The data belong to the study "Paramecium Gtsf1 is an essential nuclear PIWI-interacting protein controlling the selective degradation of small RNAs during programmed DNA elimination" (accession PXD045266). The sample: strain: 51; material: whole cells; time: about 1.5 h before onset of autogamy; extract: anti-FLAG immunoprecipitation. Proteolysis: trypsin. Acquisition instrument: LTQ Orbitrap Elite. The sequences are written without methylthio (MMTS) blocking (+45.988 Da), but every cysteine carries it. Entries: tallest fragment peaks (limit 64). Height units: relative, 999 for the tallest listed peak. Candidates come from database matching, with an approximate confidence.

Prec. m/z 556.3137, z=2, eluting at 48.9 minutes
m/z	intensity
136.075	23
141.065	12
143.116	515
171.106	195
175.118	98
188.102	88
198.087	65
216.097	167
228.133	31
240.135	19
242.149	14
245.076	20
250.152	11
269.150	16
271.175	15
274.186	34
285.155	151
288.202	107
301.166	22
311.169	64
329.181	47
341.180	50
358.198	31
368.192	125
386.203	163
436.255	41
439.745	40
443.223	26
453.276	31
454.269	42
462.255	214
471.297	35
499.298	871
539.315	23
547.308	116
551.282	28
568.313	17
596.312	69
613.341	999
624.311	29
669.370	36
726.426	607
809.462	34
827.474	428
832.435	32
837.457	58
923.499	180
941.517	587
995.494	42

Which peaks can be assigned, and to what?
y1 +R (175.12) | y2 +V (274.19) | y4 +PQ (499.30) | y6 +LN (726.43) | y7 +T (827.47) | y8 +N (941.52) | b3 +GIN (285.16) | b4 +T (386.20) | y7-H2O (809.46) | y8-H2O (923.50) | y8-H2O^2+ (462.26) | b4-H2O (368.19) | a2 (143.12) | parent-H2O^2+ (547.31) | int NT-CO (188.10) | int NT-H2O (198.09) | int NT (216.10) | int IN (228.13) | int INT-H2O (311.17) | int INT (329.18) | int NTLN (443.22)

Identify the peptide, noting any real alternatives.
GINTLNPQVR
Probability: 99%

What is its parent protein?
60S ribosomal protein L7 (POCTA_138.1.T0030037, A0A8S1RWA4, Paramecium octaurelia), residues 97 to 106 (other genes whose proteins hold it: 11).

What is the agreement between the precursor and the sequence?
The calculated m/z is 556.3146, so the error is -1.5 ppm.

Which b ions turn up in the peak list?
b3 and b4.

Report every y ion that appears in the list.
y1, y2, y4, y6, y7 and y8.